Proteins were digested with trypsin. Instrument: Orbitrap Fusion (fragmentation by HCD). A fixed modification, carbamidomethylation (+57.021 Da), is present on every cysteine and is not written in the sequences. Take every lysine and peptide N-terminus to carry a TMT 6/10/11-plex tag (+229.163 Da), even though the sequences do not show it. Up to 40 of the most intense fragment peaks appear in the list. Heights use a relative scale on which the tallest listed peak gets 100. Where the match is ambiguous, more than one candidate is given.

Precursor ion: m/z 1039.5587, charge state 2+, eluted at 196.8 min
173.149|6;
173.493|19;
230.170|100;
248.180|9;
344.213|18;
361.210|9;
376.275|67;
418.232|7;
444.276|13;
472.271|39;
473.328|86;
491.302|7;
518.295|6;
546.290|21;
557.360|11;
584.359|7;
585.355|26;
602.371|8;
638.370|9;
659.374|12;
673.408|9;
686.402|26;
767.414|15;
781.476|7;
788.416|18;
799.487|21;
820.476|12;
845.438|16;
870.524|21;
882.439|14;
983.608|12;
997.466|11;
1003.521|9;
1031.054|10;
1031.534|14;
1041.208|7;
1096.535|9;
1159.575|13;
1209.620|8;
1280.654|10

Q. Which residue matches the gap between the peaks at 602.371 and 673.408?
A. The gap equals 71.037 and corresponds to alanine (A), which has a residue mass of 71.037.

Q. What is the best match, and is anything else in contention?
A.
1. MGQLEGWQVFAEPK (prob. 0.99)

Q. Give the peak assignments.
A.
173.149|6 none;
173.493|19 none;
230.170|100 cleaved tag;
248.180|9 none;
344.213|18 none;
361.210|9 b(1);
376.275|67 y(1);
418.232|7 b(2);
444.276|13 none;
472.271|39 none;
473.328|86 y(2);
491.302|7 none;
518.295|6 a(3);
546.290|21 b(3);
557.360|11 none;
584.359|7 y(3)-H2O;
585.355|26 none;
602.371|8 y(3);
638.370|9 none;
659.374|12 b(4);
673.408|9 y(4);
686.402|26 none;
767.414|15 none;
781.476|7 none;
788.416|18 b(5);
799.487|21 none;
820.476|12 y(5);
845.438|16 b(6);
870.524|21 none;
882.439|14 none;
983.608|12 none;
997.466|11 none;
1003.521|9 none;
1031.054|10 precursor-NH3++;
1031.534|14 none;
1041.208|7 none;
1096.535|9 none;
1159.575|13 b(8);
1209.620|8 none;
1280.654|10 none
Probably mixed in: NQITLALVDDEFDK (2+, m/z 1040.06): 472.271 -> b(2), 491.302 -> y(2), 585.355 -> b(3), 638.370 -> y(3), 686.402 -> b(4), 767.414 -> y(4), 799.487 -> b(5), 870.524 -> b(6), 882.439 -> y(5), 983.608 -> b(7), 997.466 -> y(6), 1096.535 -> y(7), 1209.620 -> y(8), 1280.654 -> y(9)